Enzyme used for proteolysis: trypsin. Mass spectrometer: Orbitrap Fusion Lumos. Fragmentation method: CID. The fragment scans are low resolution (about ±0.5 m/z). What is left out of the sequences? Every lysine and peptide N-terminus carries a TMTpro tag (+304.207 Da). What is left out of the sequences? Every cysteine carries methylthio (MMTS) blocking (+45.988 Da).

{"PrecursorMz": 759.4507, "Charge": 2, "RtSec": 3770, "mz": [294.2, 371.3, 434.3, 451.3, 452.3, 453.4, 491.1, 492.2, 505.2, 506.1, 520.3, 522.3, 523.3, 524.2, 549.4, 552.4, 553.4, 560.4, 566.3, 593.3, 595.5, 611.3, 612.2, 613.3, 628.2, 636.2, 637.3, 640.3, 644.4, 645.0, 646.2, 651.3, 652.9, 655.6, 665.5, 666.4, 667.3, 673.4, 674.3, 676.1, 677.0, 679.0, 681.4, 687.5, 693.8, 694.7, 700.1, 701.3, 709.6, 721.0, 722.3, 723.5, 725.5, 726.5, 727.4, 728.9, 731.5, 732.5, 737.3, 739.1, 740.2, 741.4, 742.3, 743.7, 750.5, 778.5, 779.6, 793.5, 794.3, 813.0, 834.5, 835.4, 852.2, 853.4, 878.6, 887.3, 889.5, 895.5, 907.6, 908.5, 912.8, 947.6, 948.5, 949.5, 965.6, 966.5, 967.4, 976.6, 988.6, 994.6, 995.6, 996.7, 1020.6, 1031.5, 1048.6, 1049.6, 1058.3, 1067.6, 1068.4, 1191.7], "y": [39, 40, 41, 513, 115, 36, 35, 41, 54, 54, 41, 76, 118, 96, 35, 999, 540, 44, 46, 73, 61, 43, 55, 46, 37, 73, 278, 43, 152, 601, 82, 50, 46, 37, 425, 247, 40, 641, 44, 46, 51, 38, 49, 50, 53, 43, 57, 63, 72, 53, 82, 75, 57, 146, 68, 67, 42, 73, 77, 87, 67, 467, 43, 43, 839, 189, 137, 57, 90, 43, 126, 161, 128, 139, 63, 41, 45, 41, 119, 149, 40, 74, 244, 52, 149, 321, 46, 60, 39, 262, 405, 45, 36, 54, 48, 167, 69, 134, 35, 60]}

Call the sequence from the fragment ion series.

Precursor m/z 759.4507, charge 2+, neutral mass 1516.887 Da.

Take water plus a proton (19.018) as the start and read the y series from the C-terminus:
y1 451.3: +432.3 = K(+304.21)
y2 566.3: +115.0 = D
y? 965.6: +399.3 = residues not identified by this step
Interval from the last y ion to the full peptide (MH+): 552.3 = possibly C(+45.99) + V, or F + T, or M(+15.99) + T, after taking off the terminal +304.21

Stepping through the b ions from the N-terminus, beginning from a proton (1.007):
b1 452.3: +451.3 = F with the terminal +304.21
b? 895.5: +443.2 = residues not identified by this step
b? 1067.6: +172.1 = possibly A + T, or D + G
Step from the final b ion to the whole peptide (MH+ - H2O): 432.3 = K(+304.21)

Given the precursor mass, the b ion at 452.3 and the y ion at 965.6 break bonds that are 101.0 apart: T
Given the precursor mass, the b ion at 895.5 and the y ion at 965.6 break bonds that are 342.2 apart: possibly R + W
Given the precursor mass, the b ion at 895.5 and the y ion at 566.3 break bonds that are 57.1 apart: G

Partial sequence: FT[342.2]GDK.

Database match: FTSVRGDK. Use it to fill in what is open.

SVR accounts for the 342.2 gap (calc. 342.202).
Whole peptide: calculated 1516.886 Da, measured 1516.887.

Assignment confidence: confident, 99%
Identified fragments: 434.3 [y1-NH3+], 451.3 [y1+], 452.3 [b1+], 453.4 [b1+ iso1], 549.4 [y2-NH3+], 566.3 [y2+], 750.5 [parent-H2O++], 895.5 [b5+], 947.6 [y6-H2O+], 948.5 [y6-NH3+], 949.5 [y6-NH3+ iso1], 965.6 [y6+], 1048.6 [y7-H2O+], 1049.6 [b7-H2O+ or y7-NH3+], 1067.6 [b7+], 1068.4 [b7+ iso1]